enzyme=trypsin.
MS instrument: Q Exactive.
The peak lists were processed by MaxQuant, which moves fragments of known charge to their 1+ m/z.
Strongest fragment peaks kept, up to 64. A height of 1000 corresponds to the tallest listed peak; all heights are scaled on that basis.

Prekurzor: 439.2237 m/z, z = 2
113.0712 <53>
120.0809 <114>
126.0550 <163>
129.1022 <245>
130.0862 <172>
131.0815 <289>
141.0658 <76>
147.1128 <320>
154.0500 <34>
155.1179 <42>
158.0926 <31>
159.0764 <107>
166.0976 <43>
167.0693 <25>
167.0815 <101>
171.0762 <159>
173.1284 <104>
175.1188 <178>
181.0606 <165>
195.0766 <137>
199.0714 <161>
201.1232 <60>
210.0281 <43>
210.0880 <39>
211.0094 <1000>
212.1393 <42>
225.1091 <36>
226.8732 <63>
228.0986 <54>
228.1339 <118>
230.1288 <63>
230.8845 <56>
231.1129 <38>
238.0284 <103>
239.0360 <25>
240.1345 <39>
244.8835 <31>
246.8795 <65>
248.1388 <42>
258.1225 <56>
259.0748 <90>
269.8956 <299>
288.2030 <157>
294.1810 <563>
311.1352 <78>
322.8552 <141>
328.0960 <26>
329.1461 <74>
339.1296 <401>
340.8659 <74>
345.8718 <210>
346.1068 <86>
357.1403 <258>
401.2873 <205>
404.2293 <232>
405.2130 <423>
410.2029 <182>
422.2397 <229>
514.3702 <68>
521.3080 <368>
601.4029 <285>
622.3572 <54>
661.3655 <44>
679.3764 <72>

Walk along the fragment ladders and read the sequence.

Neutral precursor mass: 876.433 Da, from m/z 439.2237 at charge 2+.

Starting from water plus a proton (19.018), the y series reads from the C-terminus:
y1 147.1128: +128.0950 = K
y2 294.1810: +147.0682 = F
y3 422.2397: +128.0587 = Q
y4 521.3080: +99.0683 = V
y5 622.3572: +101.0492 = T
y6 679.3764: +57.0192 = G
Gap from the last y ion to MH+: 198.06 = a stretch that the mass alone does not identify

With a proton (1.007) as the starting point, the b ladder from the N-terminus reads:
b? 199.0714: +198.0641 = a stretch that the mass alone does not identify
b? 357.1403: +158.0689 = a gap that fits A + S, or G + T (order open)

Partial sequence: (198.0641 Da)GTVQFK.

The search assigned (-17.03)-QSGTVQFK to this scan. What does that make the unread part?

(-17.03)-QS accounts for the 198.0641 gap (calc. 198.064).
Total: 876.434 Da calculated, 876.433 Da from the precursor.

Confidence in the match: 0.99
Peak assignments: imm F = 120.0809 | y1-H2O = 129.1022 | y1-NH3 = 130.0862 | y1 = 147.1128 | a2 = 171.0762 | b2-H2O = 181.0606 | b2 = 199.0714 | a3 = 228.0986 | y2 = 294.1810 | a4 = 329.1461 | b4-H2O = 339.1296 | b4 = 357.1403 | y3-H2O = 404.2293 | y3-NH3 = 405.2130 | y3 = 422.2397 | y4 = 521.3080 | y5 = 622.3572 | y6-H2O = 661.3655 | y6 = 679.3764